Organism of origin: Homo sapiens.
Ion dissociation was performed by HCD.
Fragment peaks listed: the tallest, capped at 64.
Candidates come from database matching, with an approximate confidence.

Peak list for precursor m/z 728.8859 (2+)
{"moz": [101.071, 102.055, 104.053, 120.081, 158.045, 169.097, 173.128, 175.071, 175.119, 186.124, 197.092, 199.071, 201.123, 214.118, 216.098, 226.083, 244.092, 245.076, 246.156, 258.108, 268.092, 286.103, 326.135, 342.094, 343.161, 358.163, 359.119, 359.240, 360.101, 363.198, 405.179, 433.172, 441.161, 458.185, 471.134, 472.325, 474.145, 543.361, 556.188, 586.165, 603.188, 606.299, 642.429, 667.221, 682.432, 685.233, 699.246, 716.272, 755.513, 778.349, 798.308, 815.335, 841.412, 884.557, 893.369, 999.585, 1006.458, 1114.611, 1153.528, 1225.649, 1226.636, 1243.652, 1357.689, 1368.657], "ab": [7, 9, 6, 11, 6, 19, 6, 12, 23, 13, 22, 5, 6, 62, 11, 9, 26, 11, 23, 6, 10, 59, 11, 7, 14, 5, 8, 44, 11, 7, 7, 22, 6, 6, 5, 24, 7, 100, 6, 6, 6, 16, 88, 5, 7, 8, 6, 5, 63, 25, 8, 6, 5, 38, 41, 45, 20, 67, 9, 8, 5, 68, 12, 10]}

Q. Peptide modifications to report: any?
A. No modifications to list.

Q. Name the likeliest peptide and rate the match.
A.
- VNEDDELVAIIAR, probability 0.99

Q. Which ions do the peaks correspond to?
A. 102.055 (immonium E), 175.119 (y1+), 186.124 (a2+), 197.092 (b2-NH3+), 214.118 (b2+), 216.098 (internal NE-CO), 226.083 (internal NE-H2O), 244.092 (internal NE), 245.076 (internal ED), 246.156 (y2+), 326.135 (b3-NH3+), 342.094 (internal EDD-H2O), 343.161 (b3+), 358.163 (internal DEL), 359.119 (internal NED), 359.240 (y3+), 360.101 (internal EDD), 441.161 (b4-NH3+), 458.185 (b4+), 472.325 (y4+), 474.145 (internal NEDD), 543.361 (y5+), 556.188 (b5-NH3+), 642.429 (y6+), 685.233 (b6-NH3+), 755.513 (y7+), 798.308 (b7-NH3+), 815.335 (b7+), 884.557 (y8+), 999.585 (y9+), 1114.611 (y10+), 1225.649 (y11-H2O+), 1226.636 (y11-NH3+), 1243.652 (y11+), 1357.689 (y12+)

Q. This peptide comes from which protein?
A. Inosine-5'-monophosphate dehydrogenase 2 (IMPDH2, P12268), residues 212 to 224.